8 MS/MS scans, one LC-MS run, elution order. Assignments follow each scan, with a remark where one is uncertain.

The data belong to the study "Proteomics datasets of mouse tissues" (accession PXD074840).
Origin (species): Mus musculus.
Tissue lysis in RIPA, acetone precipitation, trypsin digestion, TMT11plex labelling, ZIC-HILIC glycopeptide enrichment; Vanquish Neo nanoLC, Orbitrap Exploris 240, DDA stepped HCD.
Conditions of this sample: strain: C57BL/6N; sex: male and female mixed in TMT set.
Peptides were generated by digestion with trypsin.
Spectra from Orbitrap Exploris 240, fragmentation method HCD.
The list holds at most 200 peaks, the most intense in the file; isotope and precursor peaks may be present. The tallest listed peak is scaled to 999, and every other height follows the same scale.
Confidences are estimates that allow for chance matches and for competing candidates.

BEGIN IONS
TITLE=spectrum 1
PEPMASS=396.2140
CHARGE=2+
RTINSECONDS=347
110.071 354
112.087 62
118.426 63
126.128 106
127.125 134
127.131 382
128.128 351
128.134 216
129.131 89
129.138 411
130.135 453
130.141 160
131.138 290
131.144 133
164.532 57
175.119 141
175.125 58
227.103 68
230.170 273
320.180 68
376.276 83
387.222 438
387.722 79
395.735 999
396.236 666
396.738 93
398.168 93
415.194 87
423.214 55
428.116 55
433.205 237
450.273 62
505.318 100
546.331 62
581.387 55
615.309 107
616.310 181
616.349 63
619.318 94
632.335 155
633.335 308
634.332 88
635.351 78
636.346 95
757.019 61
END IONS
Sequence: no confident match

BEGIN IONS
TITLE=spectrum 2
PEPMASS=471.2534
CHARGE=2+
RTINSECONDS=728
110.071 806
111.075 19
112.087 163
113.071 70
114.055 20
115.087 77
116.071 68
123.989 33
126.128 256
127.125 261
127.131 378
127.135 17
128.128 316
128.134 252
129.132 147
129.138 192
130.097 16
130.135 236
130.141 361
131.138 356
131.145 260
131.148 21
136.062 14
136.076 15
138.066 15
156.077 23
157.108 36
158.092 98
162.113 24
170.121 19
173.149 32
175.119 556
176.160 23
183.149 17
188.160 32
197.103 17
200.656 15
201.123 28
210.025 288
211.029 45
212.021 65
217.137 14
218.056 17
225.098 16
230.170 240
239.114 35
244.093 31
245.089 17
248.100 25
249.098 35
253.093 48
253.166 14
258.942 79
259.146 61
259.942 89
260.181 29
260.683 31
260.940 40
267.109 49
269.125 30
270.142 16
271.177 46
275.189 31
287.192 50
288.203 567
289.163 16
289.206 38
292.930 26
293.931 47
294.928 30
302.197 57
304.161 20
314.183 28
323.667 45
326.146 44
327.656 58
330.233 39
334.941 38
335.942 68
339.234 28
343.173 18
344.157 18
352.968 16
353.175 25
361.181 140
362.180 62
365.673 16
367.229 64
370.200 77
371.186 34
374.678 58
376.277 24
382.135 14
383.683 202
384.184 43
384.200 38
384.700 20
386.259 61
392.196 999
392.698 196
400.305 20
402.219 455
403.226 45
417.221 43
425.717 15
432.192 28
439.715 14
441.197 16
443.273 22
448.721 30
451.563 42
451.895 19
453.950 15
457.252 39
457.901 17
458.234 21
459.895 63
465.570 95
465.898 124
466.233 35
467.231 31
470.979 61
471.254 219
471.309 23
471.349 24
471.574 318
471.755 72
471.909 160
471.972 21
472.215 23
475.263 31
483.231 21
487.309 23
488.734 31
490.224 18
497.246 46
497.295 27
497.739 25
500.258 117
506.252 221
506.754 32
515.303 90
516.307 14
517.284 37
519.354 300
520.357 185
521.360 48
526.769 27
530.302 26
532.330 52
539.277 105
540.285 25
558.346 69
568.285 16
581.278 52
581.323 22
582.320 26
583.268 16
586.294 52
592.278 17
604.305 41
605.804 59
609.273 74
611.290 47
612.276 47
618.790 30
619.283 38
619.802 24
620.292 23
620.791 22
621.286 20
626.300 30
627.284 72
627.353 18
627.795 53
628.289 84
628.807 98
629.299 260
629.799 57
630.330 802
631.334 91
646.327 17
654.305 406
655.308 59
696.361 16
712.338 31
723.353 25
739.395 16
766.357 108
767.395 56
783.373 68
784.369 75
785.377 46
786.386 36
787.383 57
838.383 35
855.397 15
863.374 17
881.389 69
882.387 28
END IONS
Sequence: unassigned

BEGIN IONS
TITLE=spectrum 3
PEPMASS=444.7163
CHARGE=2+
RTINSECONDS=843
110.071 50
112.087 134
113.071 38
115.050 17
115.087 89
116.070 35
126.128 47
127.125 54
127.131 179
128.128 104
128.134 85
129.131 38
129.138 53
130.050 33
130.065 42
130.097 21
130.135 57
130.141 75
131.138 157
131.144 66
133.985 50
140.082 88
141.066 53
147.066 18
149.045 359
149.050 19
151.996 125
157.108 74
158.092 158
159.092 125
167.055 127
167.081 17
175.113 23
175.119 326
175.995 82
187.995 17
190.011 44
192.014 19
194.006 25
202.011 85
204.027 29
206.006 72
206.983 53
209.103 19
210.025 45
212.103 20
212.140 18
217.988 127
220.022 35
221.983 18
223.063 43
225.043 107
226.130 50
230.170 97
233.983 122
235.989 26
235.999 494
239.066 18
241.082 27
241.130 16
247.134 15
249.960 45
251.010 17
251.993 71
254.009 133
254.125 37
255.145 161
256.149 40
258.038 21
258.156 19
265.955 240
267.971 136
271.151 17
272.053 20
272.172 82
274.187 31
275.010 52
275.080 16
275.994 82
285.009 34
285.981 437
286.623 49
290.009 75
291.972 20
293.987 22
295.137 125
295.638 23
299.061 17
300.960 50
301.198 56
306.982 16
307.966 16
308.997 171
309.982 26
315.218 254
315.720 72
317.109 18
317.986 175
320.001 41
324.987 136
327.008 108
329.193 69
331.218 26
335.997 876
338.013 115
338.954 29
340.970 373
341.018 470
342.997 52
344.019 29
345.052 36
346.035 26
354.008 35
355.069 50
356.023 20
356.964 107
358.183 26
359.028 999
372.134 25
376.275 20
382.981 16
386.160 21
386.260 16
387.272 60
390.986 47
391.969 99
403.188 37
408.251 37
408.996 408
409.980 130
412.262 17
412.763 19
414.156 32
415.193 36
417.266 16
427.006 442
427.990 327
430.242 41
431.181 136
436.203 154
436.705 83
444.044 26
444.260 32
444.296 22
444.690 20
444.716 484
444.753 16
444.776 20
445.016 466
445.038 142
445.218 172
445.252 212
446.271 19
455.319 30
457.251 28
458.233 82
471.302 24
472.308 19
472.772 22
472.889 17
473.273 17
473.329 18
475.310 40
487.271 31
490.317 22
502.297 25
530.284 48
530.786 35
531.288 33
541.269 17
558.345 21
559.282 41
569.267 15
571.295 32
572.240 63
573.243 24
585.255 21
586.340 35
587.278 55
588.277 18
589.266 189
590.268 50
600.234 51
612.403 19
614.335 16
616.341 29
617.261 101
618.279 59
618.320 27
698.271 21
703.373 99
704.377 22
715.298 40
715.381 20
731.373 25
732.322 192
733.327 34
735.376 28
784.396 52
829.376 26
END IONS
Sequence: unknown

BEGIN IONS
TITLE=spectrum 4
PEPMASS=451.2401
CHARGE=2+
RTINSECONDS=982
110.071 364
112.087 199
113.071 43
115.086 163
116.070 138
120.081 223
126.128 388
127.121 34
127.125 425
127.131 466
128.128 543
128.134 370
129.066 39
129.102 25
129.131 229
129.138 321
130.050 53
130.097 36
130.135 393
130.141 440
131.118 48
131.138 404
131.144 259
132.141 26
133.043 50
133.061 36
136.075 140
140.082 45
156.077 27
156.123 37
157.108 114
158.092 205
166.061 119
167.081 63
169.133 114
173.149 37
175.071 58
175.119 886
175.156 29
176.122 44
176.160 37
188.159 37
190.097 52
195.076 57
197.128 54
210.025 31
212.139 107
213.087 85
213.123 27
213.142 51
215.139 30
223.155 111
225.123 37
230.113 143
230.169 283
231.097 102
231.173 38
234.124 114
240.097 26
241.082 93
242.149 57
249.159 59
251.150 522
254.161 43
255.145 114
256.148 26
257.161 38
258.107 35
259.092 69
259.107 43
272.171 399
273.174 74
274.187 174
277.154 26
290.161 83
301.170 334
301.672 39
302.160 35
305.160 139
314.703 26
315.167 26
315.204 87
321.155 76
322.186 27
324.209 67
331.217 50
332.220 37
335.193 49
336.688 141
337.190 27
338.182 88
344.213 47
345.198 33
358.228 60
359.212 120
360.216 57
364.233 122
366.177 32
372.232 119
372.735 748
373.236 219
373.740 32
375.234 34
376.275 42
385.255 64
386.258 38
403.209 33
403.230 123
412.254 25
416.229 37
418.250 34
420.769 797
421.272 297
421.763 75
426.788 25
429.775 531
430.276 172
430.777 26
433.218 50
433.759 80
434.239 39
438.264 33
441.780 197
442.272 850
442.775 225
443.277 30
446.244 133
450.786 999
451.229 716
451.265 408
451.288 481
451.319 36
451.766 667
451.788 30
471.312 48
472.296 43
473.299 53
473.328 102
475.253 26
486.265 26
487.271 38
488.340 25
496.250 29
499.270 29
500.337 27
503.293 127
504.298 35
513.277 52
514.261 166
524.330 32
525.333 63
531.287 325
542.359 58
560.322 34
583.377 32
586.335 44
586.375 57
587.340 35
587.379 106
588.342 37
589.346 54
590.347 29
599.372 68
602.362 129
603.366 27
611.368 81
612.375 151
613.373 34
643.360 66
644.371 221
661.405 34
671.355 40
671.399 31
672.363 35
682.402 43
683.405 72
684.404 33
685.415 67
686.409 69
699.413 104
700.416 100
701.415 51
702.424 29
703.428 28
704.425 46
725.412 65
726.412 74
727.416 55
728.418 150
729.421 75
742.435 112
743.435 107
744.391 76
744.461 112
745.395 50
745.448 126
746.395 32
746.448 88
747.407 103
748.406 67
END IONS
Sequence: no confident match

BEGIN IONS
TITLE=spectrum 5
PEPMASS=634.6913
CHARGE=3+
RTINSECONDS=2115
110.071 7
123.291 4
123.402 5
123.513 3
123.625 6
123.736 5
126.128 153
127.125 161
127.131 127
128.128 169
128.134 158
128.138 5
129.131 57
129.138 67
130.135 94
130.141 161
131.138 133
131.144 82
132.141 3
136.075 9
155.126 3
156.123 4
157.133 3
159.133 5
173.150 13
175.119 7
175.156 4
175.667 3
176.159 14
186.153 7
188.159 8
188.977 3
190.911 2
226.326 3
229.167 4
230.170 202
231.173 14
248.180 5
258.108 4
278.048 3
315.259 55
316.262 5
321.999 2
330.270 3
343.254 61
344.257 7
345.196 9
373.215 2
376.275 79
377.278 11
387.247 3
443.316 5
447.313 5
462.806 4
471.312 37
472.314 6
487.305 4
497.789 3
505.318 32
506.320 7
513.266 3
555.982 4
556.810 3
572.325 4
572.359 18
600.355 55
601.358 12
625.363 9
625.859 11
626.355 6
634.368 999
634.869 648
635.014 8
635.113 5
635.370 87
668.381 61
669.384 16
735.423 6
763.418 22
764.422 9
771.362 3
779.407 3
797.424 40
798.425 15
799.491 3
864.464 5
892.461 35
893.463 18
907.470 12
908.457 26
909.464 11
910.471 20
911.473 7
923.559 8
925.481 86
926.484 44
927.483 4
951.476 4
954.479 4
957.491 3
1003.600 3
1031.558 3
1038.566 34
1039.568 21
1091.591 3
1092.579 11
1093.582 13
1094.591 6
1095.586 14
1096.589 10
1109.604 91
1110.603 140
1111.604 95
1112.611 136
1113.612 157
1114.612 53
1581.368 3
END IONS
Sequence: unidentified

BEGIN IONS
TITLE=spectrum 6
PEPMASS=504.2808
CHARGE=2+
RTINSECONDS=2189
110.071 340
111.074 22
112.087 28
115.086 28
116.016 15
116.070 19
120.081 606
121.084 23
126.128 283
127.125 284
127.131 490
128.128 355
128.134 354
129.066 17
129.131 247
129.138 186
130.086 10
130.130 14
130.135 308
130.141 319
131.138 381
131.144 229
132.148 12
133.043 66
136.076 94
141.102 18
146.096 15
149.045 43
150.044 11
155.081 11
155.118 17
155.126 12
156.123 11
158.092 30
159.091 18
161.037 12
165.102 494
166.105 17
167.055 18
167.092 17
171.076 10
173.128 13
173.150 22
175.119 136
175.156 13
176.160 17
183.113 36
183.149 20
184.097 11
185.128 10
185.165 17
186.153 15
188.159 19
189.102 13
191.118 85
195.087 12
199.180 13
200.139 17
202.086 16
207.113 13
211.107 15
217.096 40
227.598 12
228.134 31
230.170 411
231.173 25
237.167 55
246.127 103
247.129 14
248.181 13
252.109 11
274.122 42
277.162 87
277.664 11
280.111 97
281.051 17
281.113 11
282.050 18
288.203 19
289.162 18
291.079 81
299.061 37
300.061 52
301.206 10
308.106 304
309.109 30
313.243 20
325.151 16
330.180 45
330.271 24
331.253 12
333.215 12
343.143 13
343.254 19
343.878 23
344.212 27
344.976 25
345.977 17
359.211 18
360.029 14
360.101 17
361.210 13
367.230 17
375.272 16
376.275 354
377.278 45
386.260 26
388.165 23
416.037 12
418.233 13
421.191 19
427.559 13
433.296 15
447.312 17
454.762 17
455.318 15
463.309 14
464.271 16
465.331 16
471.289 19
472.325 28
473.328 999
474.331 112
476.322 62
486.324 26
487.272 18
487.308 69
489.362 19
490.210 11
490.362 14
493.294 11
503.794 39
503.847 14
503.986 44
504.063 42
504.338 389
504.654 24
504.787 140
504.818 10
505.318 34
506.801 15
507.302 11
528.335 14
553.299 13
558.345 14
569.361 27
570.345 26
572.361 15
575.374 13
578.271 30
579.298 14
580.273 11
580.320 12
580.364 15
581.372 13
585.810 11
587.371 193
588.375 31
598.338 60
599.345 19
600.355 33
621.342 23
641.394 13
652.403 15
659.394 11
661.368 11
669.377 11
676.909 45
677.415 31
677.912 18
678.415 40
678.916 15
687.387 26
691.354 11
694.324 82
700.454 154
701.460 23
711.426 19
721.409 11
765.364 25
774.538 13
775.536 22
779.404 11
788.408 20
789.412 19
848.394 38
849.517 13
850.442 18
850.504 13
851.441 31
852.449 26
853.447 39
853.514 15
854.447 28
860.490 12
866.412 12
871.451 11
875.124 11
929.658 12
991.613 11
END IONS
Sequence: unidentified

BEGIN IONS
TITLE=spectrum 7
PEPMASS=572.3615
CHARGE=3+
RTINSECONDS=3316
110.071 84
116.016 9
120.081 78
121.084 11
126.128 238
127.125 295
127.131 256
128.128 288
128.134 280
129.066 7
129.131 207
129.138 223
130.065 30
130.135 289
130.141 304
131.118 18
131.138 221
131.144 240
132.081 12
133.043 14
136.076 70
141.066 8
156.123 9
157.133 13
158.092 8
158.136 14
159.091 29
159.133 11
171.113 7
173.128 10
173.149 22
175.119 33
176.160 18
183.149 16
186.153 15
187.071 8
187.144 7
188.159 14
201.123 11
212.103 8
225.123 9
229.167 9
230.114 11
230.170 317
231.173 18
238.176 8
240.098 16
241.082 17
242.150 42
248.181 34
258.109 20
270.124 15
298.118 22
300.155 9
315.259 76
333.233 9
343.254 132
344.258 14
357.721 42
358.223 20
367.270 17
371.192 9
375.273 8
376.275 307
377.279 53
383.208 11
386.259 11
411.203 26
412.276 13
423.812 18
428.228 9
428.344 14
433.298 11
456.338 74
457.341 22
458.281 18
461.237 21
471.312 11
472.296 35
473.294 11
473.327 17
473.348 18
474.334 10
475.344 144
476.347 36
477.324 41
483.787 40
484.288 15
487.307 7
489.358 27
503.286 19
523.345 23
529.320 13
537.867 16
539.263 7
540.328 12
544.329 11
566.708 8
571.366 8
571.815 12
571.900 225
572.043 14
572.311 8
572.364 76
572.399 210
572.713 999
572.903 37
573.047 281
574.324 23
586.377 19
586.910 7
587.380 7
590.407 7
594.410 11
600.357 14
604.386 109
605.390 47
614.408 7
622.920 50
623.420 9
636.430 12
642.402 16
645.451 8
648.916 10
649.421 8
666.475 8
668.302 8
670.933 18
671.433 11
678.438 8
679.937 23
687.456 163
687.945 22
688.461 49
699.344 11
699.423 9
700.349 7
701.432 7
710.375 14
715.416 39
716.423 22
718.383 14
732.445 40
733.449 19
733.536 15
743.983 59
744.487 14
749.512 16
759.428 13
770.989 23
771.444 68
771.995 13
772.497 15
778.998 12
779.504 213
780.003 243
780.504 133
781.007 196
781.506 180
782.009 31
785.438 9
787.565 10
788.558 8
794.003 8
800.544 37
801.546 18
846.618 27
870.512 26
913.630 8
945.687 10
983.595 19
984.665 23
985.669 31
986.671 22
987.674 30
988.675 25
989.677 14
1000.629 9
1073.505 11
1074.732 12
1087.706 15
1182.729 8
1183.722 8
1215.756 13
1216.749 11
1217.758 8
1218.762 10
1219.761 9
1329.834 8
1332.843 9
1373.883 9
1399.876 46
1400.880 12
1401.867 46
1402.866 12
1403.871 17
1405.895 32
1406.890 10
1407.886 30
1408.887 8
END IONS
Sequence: no reliable match

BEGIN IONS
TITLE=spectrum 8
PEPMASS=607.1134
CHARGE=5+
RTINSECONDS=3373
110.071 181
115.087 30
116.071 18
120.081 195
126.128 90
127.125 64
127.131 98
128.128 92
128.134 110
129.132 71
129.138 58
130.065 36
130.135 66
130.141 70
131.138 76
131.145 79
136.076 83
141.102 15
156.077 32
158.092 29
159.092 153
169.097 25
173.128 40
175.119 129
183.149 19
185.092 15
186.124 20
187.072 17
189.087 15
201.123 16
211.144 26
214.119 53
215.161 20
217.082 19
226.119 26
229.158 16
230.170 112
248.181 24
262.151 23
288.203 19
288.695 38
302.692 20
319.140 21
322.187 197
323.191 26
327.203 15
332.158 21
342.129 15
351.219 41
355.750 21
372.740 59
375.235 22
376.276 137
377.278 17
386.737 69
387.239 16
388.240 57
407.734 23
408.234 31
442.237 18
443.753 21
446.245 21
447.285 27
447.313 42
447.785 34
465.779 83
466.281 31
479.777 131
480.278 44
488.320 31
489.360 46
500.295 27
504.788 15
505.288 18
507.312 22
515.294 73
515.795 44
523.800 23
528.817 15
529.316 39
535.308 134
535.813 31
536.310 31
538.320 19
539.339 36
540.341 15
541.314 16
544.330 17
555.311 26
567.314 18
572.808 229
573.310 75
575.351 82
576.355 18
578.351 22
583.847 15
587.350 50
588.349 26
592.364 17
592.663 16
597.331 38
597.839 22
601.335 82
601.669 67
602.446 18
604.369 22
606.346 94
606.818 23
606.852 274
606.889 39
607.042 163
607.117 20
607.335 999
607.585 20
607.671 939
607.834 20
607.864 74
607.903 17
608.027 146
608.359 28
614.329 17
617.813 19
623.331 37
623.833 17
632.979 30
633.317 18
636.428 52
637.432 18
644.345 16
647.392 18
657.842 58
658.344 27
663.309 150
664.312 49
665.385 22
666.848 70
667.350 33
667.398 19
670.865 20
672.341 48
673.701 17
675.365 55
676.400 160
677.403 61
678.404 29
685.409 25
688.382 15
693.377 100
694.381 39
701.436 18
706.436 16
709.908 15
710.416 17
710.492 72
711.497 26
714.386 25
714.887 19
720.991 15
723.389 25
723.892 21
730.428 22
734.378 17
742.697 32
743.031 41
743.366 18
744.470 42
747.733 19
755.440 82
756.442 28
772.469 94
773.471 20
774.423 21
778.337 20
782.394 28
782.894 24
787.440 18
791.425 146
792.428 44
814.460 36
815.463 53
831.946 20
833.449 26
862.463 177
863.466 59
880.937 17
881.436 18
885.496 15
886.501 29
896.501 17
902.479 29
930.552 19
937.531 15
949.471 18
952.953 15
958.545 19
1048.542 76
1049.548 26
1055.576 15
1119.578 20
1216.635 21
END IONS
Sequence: no reliable match